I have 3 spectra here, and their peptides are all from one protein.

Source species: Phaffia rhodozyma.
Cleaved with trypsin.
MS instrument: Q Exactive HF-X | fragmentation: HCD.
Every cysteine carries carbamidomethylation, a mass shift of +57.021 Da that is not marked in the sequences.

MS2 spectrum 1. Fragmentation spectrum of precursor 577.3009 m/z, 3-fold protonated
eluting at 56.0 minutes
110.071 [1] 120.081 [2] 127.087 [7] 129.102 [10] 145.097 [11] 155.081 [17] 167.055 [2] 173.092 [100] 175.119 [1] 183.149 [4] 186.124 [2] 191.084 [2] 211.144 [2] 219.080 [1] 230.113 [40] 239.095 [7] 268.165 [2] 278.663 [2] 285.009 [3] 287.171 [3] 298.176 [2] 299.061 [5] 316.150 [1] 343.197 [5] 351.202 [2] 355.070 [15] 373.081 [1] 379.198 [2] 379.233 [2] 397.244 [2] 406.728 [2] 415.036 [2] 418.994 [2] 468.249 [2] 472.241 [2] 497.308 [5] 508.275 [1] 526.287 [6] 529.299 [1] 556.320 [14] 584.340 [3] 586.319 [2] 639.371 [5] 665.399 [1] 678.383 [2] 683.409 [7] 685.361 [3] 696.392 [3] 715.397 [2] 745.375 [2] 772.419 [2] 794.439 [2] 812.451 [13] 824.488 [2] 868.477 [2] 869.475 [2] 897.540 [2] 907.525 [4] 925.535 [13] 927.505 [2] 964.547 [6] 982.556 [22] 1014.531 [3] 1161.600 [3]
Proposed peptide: TAEGPIFSK[GG]EPGNLR
Match probability: 99%
Labelled peaks:
175.12,y1
556.32,y5
278.66,y5(2+)
685.36,y6
927.51,y7
1014.53,y8
1161.60,y9
173.09,b2
155.08,b2-18
145.10,a2
268.17,int(GPI)
120.08,imm(F)

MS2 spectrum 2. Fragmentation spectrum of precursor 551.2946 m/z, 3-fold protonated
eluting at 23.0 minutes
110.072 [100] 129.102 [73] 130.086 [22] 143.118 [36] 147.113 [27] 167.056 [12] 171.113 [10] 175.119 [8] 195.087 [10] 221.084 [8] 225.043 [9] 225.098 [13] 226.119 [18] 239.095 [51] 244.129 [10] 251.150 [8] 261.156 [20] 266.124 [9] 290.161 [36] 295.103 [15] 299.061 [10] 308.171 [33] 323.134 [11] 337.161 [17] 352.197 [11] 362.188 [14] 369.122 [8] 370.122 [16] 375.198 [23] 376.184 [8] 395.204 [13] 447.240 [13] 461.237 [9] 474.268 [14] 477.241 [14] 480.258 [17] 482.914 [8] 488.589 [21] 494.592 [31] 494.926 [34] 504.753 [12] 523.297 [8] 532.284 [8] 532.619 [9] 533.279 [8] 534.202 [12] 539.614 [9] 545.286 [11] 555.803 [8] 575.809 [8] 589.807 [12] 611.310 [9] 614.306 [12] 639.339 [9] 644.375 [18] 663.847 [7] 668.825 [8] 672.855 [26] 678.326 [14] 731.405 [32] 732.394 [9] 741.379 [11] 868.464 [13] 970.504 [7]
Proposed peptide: GLHSFK[GG]HSGLVNNK
Match probability: 99%
Labelled peaks:
147.11,y1
261.16,y2
375.20,y3
474.27,y4
644.38,y6
731.41,y7
868.46,y8
555.80,y9(2+)
672.86,y11(2+)
741.38,y12(2+)
494.59,y12(3+)
532.28,y13(3+)
171.11,b2
308.17,b3
395.20,b4
461.24,b7(2+)
504.75,b8(2+)
589.81,b10(2+)
639.34,b11(2+)
129.10,y1-18
130.09,y1-17
244.13,y2-17
663.85,y11-18(2+)
290.16,b3-18
143.12,a2
545.29,p-18(3+)
225.10,int(HS)
251.15,int(LH)
614.31,int(HSFK[GG])
110.07,imm(H)
494.93,y12(3+) isotope
532.62,y13(3+) isotope

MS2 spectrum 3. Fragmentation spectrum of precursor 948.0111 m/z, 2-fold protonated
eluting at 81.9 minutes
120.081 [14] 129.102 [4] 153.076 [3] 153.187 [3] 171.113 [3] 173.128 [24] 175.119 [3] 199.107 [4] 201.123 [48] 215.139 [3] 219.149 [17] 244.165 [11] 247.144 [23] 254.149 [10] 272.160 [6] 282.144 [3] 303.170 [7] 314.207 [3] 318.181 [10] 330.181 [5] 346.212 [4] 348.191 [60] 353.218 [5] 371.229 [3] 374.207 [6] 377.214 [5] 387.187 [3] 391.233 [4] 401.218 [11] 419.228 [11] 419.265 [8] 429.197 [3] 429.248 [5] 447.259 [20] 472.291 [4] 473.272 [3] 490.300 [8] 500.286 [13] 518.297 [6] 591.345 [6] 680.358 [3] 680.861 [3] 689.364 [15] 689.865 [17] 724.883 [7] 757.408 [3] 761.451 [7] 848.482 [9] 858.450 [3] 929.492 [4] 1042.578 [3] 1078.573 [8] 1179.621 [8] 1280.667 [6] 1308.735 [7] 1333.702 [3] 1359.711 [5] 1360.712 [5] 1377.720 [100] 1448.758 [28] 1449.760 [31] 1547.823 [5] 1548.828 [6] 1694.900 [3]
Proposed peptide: TVFVAPTTETSGLTLTTR
Match probability: 99%
Labelled peaks:
175.12,y1
377.21,y3
490.30,y4
591.35,y5
761.45,y7
848.48,y8
1078.57,y10
1179.62,y11
1280.67,y12
1377.72,y13
689.36,y13(2+)
1448.76,y14
724.88,y14(2+)
1547.82,y15
1694.90,y16
201.12,b2
348.19,b3
447.26,b4
518.30,b5
472.29,y4-18
473.27,y4-17
1359.71,y13-18
680.36,y13-18(2+)
330.18,b3-18
429.25,b4-18
500.29,b5-18
173.13,a2
419.27,a4
171.11,int(VA)
199.11,int(PT)
215.14,int(LT)
219.15,int(VF-28)
247.14,int(VF)
254.15,int(GLT-18)
272.16,int(GLT)
318.18,int(FVA)
346.21,int(VFV)
429.20,int(PTTE)
120.08,imm(F)
680.86,y13-18(2+) isotope
689.87,y13(2+) isotope
1360.71,y13-18 isotope
1449.76,y14 isotope
1548.83,y15 isotope

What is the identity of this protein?
60S ribosomal protein L28 (A0A0F7SGH5).

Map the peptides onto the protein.
TAEGPIFSKEPGNLR (21-35), GLHSFKHSGLVNNK (36-49), TVFVAPTTETSGLTLTTR (50-67).

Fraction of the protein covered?
Of 152 residues, they cover 47 (31%).